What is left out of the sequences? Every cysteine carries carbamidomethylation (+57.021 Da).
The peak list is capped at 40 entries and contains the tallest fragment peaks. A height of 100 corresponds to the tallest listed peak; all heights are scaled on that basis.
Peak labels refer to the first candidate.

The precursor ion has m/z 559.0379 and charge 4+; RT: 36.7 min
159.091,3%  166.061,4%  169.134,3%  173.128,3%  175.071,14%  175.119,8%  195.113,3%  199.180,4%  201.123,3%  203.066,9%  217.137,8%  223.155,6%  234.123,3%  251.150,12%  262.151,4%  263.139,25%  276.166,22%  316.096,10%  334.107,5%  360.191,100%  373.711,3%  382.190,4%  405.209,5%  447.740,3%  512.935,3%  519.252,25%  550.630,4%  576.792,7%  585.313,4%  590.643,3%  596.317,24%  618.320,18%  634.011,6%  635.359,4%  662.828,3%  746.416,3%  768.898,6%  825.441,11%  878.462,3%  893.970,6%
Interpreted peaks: {"y4": 519.252, "y14(3+)": 596.317, "y2": 276.166, "y5": 618.320, "a2": 175.071, "internal-IH": 251.150, "y13(2+)": 825.441, "b3-H2O": 316.096, "b2": 203.066, "y1": 175.119, "y9(2+)": 576.792, "y15(3+)": 634.011, "internal-IH-CO": 223.155, "y12(2+)": 768.898, "y14(2+)": 893.970, "b3": 334.107, "y3": 405.209, "y13(3+)": 550.630, "internal-MIH": 382.190, "y6(2+)": 373.711, "y6": 746.416, "y12(3+)": 512.935, "immonium W": 159.091, "b11(2+)": 662.828}
Call: DSMIHLLRDWGYKVNETR (secure)
Chemical formula: C98H153N29O29S; Calculated monoisotopic mass: 2232.1110 Da; Mass error: +5.2 ppm; Intensity explained: 55%; Measured neutral mass: 2232.122 Da

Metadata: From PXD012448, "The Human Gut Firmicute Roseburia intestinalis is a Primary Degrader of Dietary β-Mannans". Sample organism: Roseburia intestinalis L1-82. Sample conditions: strain: L1-82; genome: PRJNA30005; medium: YCFA with 0.5% glucose; time: mid-exponential phase. Protease used: trypsin. Fragmentation: HCD; instrument: Q Exactive.